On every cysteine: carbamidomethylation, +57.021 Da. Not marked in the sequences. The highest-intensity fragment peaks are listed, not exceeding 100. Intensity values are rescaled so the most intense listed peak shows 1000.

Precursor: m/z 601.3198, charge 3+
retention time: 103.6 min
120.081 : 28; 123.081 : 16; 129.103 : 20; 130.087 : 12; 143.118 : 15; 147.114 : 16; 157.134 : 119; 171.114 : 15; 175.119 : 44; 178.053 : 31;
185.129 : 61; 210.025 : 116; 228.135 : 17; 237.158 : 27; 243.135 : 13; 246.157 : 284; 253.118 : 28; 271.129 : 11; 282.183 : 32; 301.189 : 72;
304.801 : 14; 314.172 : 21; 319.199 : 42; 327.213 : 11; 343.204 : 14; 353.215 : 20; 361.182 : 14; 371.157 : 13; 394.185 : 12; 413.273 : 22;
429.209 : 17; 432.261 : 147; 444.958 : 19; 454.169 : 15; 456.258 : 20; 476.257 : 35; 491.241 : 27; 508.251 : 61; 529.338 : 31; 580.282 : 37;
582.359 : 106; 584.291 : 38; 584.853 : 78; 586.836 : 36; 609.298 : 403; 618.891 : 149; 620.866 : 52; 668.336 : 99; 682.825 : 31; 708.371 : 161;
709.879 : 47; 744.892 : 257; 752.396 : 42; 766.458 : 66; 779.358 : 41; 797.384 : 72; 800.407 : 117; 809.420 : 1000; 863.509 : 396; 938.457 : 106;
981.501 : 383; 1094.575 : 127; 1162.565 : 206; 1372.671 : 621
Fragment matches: 175.12 = y1 +R; 246.16 = y2 +A; 361.18 = y3 +D; 508.25 = y4 +F; 609.30 = y5 +T; 708.37 = y6 +V; 1162.57 = y10; 744.89 = y13(2+) +AVR; 809.42 = y14(2+) +E; 185.13 = b2 +AL; 314.17 = b3 +E; 981.50 = b9; 1094.58 = b10 +L; 800.41 = y14-H2O(2+); 157.13 = a2; 143.12 = AV-CO internal; 171.11 = AV internal; 243.14 = LE internal; 327.21 = AVR internal; 456.26 = EAVR internal; 120.08 = imm F
ID: ALEAVRPDELVTFDAR, 99%
Mods: none; Elemental formula: C79H128N22O26; Monoisotopic mass: 1800.9370 Da; From protein: N-acetylglucosaminylphosphatidylinositol deacetylase (CHLRE_06g300100v5, A0A2K3DQW6); Position in protein: 126-141; Measured neutral mass: 1800.938 Da

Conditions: Biological source: Chlamydomonas reinhardtii. Protein cleavage by trypsin. What were the spectra measured on? Q Exactive HF.